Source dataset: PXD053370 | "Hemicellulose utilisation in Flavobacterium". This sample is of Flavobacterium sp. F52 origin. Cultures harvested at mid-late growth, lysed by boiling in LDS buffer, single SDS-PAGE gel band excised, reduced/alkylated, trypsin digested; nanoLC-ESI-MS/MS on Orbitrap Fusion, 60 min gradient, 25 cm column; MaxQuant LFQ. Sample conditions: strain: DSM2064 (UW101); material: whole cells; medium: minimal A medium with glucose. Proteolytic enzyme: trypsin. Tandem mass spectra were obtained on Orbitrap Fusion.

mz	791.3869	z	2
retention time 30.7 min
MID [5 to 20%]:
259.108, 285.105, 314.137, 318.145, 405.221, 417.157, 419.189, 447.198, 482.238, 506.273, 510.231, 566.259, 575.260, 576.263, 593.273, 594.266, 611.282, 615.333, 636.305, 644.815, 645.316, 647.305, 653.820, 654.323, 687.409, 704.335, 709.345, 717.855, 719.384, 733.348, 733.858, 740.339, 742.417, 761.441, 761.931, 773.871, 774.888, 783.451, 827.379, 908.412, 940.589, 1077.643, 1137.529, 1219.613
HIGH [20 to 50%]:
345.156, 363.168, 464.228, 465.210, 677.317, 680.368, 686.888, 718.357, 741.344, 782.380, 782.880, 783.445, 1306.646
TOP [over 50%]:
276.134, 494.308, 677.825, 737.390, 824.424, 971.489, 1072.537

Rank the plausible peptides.
FQSFTFSGGEPHIK, probability 0.99

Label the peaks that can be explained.
259.108 (b(2)-NH3), 276.134 (b(2)), 345.156 (b(3)-H2O), 363.168 (b(3)), 482.238 (a(4)), 494.308 (y(4)), 510.231 (b(4)), 593.273 (b(5)-H2O), 594.266 (b(5)-NH3), 611.282 (b(5)), 644.815 (y(12)-H2O^2), 645.316 (y(12)-NH3^2), 653.820 (y(12)^2), 680.368 (y(6)), 709.345 (y(13)-NH3^2), 717.855 (y(13)^2), 719.384 (y(7)-H2O), 737.390 (y(7)), 740.339 (b(6)-H2O), 782.380 (precursor-H2O^2), 782.880 (precursor-NH3^2), 824.424 (y(8)), 827.379 (b(7)-H2O), 971.489 (y(9)), 1072.537 (y(10)), 1219.613 (y(11)), 1306.646 (y(12))

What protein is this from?
Ribose-phosphate pyrophosphokinase (NU08_1741, A0A444W0T2, Flavobacterium anhuiense), residues 20 to 33; number of other genes with the same peptide: 2.

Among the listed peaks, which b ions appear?
b2, b3, b4 and b5.

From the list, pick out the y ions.
y4, y6, y7, y8, y9, y10, y11, y12 and y13.

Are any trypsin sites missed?
No missed cleavages.